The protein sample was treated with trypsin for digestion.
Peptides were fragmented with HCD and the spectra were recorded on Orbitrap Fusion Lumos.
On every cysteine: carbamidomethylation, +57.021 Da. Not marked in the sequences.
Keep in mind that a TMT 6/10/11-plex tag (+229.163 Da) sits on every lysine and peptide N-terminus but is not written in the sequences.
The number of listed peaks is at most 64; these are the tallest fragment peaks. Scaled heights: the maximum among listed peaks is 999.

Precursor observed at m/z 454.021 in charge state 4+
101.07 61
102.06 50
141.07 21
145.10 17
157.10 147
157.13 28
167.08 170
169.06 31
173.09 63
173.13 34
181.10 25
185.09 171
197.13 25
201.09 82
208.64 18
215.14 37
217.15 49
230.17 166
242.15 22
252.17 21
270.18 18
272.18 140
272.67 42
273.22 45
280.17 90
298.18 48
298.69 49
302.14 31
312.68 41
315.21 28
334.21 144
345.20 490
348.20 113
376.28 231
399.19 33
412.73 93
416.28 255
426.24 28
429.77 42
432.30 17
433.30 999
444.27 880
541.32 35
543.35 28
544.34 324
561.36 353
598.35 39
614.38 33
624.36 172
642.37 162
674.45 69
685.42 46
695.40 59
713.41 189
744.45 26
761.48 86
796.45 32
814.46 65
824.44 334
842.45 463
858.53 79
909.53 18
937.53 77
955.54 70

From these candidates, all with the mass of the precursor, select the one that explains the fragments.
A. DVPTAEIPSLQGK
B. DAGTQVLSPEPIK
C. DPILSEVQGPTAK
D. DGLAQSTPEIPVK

Choice A, DVPTAEIPSLQGK. The b and y ion matches total 15 for A, 2 for B, 2 for C and 2 for D.

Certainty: confident, 99%
Peak assignments: 376.28 y1, 433.30 y2, 217.15 y2++, 561.36 y3, 674.45 y4, 761.48 y5, 858.53 y6, 429.77 y6++, 345.20 b1, 444.27 b2, 541.32 b3, 642.37 b4, 713.41 b5, 842.45 b6, 955.54 b7, 208.64 y2-NH3++, 543.35 y3-H2O, 544.34 y3-NH3, 272.67 y3-NH3++, 744.45 y5-NH3, 624.36 b4-H2O, 695.40 b5-H2O, 824.44 b6-H2O, 937.53 b7-H2O, 416.28 a2, 614.38 a4, 685.42 a5, 814.46 a6, 145.10 internal TA-CO, 157.10 internal PS-CO, 167.08 internal PS-H2O, 173.09 internal TA, 185.09 internal PS, 197.13 internal VP, 201.09 internal AE, 242.15 internal LQ, 280.17 internal VPT-H2O, 298.18 internal VPT, 302.14 internal TAE, 399.19 internal PTAE, 426.24 internal PSLQ, 101.07 imm. Q, 102.06 imm. E, 230.17 cleaved tag